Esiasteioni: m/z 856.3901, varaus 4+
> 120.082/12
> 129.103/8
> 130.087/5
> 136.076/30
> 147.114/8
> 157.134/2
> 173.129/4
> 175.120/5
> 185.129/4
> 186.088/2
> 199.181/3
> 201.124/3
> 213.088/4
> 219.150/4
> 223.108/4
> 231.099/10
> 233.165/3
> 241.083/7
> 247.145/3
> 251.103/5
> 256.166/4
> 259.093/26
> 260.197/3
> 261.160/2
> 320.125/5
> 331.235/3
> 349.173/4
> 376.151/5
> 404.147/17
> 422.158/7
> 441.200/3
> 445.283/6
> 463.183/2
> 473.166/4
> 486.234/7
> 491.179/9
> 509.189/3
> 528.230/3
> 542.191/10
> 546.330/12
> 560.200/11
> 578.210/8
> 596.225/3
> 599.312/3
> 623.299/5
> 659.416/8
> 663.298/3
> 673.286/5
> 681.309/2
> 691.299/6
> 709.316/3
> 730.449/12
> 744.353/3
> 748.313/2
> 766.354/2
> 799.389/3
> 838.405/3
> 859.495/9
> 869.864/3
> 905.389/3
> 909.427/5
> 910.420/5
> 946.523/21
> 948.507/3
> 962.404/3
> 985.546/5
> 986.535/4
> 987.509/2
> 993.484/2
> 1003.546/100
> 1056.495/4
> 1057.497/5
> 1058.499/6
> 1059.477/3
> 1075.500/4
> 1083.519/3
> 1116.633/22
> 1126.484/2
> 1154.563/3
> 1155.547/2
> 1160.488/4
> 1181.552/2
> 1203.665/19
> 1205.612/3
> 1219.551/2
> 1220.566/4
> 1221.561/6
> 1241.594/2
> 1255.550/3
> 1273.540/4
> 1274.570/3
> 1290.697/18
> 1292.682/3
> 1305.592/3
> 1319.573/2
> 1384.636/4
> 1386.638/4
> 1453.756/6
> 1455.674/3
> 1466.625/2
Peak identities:
- immonium F, 120.082
- y1-H2O, 129.103
- y1-NH3, 130.087
- y1, 147.114
- a2, 233.165
- b2, 261.160
- y3, 349.173
- y4, 486.234
- y5, 599.312
- y7, 799.389
- y15^2+, 869.864
- y16^2+, 905.389
- y17^2+, 962.404
- y9-H2O, 1057.497
- y9-NH3, 1058.499
- b20^2+, 1059.477
- y9, 1075.500
- b11, 1160.488
- b12-H2O, 1255.550
- b12, 1273.540
- y11, 1305.592
- b13, 1386.638
Interpretation: FLM[Oxidation]DHPGGSDSILINAGTDC[Carbamidomethyl]TEEFEAIHSDK
Confidence: high, 90%
Elemental formula: C145H220N38O54S2
Precursor mass error: +6.8 ppm
Explained intensity: 15%
Backbone bonds with an ion: 14 of 30
Neutral mass: 3421.531 Da
Order taken from the database: F1-L2, M3-S11, G17-C20, T21-E22, E23-F24, E25-A26, S29-D30

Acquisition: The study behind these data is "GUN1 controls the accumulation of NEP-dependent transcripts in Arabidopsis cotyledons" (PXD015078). The material is from Arabidopsis thaliana. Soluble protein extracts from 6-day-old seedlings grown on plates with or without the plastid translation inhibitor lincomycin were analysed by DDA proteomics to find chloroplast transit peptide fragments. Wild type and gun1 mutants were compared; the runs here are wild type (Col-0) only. Experimental condition: strain: Col-0; genotype: wild type; material: seedlings (cotyledons); treatment: none (no lincomycin); time: 6 days after sowing; extract: soluble protein fraction. Digest: trypsin. Mass spectrometer: Q Exactive.